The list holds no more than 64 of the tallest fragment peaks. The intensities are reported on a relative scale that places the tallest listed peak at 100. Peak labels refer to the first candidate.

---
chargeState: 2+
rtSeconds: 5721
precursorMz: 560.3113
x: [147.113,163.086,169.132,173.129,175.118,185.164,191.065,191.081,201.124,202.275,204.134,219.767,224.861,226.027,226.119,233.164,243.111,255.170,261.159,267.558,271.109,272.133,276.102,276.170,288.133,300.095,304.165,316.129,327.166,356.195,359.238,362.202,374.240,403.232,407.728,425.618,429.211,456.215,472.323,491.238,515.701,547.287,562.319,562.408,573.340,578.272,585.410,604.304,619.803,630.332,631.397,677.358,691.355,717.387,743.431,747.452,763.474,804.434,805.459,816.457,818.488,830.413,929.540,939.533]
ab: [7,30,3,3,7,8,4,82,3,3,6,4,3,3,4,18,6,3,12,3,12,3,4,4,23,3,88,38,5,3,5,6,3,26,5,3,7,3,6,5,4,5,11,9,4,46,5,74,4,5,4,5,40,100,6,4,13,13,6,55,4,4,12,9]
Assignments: y1 at 147.113, y2 at 204.134, y4 at 362.202, y6 at 547.287, y7 at 604.304, y8 at 717.387, y9 at 816.457, y10 at 929.540, b1 at 191.081, b2 at 304.165, b3 at 403.232, b5 at 573.340, a1 at 163.086, a2 at 276.170, internal IGNA at 356.195
Top hit: [Carbamyl]-FLVIGNAGTGK
Reliability: high
Runners-up: none
Modifications: carbamylation on the N-terminus; Elemental formula: C50H82N14O15; Calculated mass: 1118.6084 Da; Precursor error: -0.3 ppm; Intensity explained: 56%; From protein: Ras-related protein Rab-4A (RAB4A, P20338); Protein positions: 16-26; Measured neutral mass: 1118.608 Da; Residues whose order the peaks leave open: N6-A7, G8-T9

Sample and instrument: The sample material stems from Homo sapiens. The sample: strain: NB4; material: cells; medium: RPMI-1640; method: label-free nanoLC-MS/MS, Q Exactive, Top10 HCD. Protein digestion was performed with trypsin. Note that fragmentation was by HCD.